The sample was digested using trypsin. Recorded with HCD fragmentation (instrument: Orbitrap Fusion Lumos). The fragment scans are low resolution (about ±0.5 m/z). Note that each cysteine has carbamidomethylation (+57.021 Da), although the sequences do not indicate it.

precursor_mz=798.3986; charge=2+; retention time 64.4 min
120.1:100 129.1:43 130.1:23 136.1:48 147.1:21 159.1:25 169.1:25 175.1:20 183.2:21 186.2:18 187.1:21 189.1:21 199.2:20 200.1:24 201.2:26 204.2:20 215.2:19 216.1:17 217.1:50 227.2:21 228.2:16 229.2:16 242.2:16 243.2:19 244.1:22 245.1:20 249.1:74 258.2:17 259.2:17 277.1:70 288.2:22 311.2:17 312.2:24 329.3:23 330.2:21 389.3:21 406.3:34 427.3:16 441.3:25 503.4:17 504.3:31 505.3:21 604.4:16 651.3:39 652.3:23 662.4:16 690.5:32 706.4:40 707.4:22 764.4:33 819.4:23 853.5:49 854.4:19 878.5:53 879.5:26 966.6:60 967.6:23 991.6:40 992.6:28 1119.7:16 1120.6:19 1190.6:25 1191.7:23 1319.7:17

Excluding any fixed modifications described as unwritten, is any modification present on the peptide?
No, there is none to report.

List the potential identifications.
{"FEEAQLNLFDLEK": 0.99}

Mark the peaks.
y1-H2O	129.1
y1	147.1
a2	249.1
y2-H2O	258.2
b2-H2O or y2-NH3	259.2
b2	277.1
y3	389.3
b3	406.3
y4	504.3
y5	651.3
y6	764.4
y7	878.5
y7 13C	879.5
y8	991.6
y8 13C	992.6
y9	1119.7
y10	1190.6
y10 13C	1191.7
y11	1319.7

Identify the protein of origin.
Uncharacterized protein (A0A913XP83), residues 54 to 66.